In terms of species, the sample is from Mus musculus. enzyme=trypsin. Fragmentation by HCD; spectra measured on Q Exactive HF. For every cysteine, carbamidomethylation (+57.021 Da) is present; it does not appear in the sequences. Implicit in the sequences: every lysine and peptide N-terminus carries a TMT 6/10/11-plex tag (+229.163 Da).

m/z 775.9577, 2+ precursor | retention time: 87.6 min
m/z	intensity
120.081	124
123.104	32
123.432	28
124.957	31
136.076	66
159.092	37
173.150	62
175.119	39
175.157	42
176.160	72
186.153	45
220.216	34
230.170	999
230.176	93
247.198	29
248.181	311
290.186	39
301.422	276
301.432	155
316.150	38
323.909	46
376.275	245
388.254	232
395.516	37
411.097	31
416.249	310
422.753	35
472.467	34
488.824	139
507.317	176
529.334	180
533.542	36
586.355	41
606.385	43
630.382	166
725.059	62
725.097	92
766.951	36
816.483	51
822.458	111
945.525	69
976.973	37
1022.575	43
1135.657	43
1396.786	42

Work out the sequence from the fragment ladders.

The uncharged mass of the precursor at m/z 775.9577 (2+) is 1549.901 Da.

y ladder from the C-terminus, baseline water + proton = 19.018:
y1 376.275: +357.257 = K(+229.16)
y2 507.317: +131.042 = M
y3 606.385: +99.068 = V
y5 822.458: +216.073 = a mass that would fit D + T, or E + S
y7 1022.575: +200.117 = a mass that would fit L/I + S, or T + V
y8 1135.657: +113.082 = L/I
Going from the last y ion to the whole peptide (MH+): 415.25 = W with the terminal +229.16

b series, N-terminal residue first, counted from a proton (1.007):
b1 416.249: +415.242 = W with the terminal +229.16
b2 529.334: +113.085 = L/I
b3 630.382: +101.048 = T
b5 816.483: +186.101 = a mass that would fit S + V
b6 945.525: +129.042 = E
Going from the last b ion to the whole peptide (MH+ minus water): 587.37 = unidentified residues

b 630.382 plus y 822.458 differs from the neutral mass plus two protons by 99.08 = V
b 816.483 plus y 822.458 differs from the neutral mass plus two protons by 87.03 = S

Assigned peptide WLTVSEVMK, theoretical mass 1549.894 Da. The steps do not tell L from I, so the letters chosen there are not shown by the ladders.

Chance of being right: 0.99
Annotation: imm(W) (159.092) | intact tag (230.170) | VSE internal (316.150) | y1 (376.275) | a1 (388.254) | b1 (416.249) | y2 (507.317) | b2 (529.334) | y3 (606.385) | b3 (630.382) | p-H2O++ (766.951) | b5 (816.483) | y5 (822.458) | b6 (945.525) | y7 (1022.575) | y8 (1135.657)